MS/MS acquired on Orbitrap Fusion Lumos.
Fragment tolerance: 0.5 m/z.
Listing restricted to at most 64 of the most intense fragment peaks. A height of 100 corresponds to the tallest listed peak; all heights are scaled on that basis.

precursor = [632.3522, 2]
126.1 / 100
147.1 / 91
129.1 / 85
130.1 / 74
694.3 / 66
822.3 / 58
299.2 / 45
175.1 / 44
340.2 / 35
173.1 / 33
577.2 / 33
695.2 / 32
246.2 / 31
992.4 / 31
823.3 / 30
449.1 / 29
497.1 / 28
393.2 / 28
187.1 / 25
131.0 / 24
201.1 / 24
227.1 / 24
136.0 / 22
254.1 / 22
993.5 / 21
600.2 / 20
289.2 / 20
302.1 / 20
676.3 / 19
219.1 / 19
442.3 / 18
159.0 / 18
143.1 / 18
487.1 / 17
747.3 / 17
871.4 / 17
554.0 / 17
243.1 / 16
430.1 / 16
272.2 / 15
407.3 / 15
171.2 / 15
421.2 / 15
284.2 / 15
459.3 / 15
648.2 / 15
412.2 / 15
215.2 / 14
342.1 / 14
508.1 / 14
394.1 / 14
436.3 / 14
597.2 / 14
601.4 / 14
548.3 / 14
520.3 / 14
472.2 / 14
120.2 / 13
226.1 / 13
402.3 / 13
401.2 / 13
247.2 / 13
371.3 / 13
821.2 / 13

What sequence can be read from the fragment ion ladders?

With m/z 632.3522 and charge 2+, the precursor has a neutral mass of 1262.690 Da.

y ladder from the C-terminus, baseline water + proton = 19.018:
y1 147.1: +128.1 = K/Q
y2 246.2: +99.1 = V
y3 393.2: +147.0 = F
y4 508.1: +114.9 = D
y(n) 694.3: +186.2 = tentatively W, or A + D, or E + G, or S + V, order unknown
y(n) 822.3: +128.0 = K/Q
y(n) 992.4: +170.1 = tentatively A + V, or G + L/I, order unknown
From the end of the y ladder to the whole peptide (MH+): 271.3 = tentatively D + R, order unknown

The b-ion series, read from the N-terminus, with a start of 1.007 (one proton):
b2 159.0: +158.0 = tentatively A + S, or G + T, order unknown
b3 272.2: +113.2 = L/I
b(n) 442.3: +170.1 = tentatively A + V, or G + L/I, order unknown
b(n) 871.4: +429.1 = a gap of unknown composition
Last b ion to MH+ minus water: 374.3 = a gap of unknown composition

Sequence with mass gaps: <158.0>L<170.1>(K/Q)<186.2>DFV(K/Q). L is written for L/I.

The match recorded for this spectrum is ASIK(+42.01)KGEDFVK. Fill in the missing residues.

The gap of 158.0 is AS, calculated 158.069.
The gap of 170.1 is K(+42.01), calculated 170.106.
The gap of 186.2 is GE, calculated 186.064.
Whole peptide: calculated 1262.687 Da, measured 1262.690.

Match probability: 0.95
Ions assigned: 129.1 y1-H2O | 147.1 y1 | 159.0 b2 | 246.2 y2 | 254.1 b3-H2O | 272.2 b3 | 393.2 y3 | 442.3 b4 | 508.1 y4 | 676.3 y6-H2O | 694.3 y6 | 695.2 y6 13C | 822.3 y7 | 823.3 y7 13C | 871.4 b8 | 992.4 y8 | 993.5 y8 13C